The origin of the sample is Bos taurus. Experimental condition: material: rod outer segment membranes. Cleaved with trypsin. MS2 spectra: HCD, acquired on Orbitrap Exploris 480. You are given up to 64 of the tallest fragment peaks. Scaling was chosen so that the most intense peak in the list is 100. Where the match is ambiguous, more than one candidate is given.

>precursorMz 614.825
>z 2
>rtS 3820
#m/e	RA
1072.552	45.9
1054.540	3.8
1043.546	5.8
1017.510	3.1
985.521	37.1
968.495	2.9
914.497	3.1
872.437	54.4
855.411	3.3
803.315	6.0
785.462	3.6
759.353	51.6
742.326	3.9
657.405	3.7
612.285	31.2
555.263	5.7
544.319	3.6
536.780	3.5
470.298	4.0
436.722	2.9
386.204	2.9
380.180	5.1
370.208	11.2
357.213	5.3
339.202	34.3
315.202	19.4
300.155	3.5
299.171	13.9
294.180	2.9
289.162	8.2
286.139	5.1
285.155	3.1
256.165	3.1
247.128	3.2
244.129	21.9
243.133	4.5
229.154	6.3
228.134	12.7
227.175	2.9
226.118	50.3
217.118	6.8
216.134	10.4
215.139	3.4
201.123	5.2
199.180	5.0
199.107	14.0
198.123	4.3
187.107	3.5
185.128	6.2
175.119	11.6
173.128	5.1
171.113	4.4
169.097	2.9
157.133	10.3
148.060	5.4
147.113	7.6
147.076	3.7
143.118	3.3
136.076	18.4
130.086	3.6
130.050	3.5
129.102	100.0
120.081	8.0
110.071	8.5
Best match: (+57.02)-VSILFGHENR
Probability: 80%
Other contenders: something unlisted [20%]
Measured neutral mass: 1227.635 Da
Matched peaks: y1 (175.119) | y2 (289.162) | y4 (555.263) | y5 (612.285) | y6 (759.353) | y6^2 (380.180) | y7 (872.437) | y7^2 (436.722) | y8 (985.521) | y9 (1072.552) | y9^2 (536.780) | b2 (244.129) | b3 (357.213) | b4 (470.298) | b9 (1054.540) | y6-17 (742.326) | y7-17 (855.411) | y8-17 (968.495) | b2-18 (226.118) | b3-18 (339.202) | a1 (129.102) | a2 (216.134) | SI-28 internal (173.128) | IL-28 internal (199.180) | SI internal (201.123) | IL internal (227.175) | imm. H (110.071) | imm. F (120.081)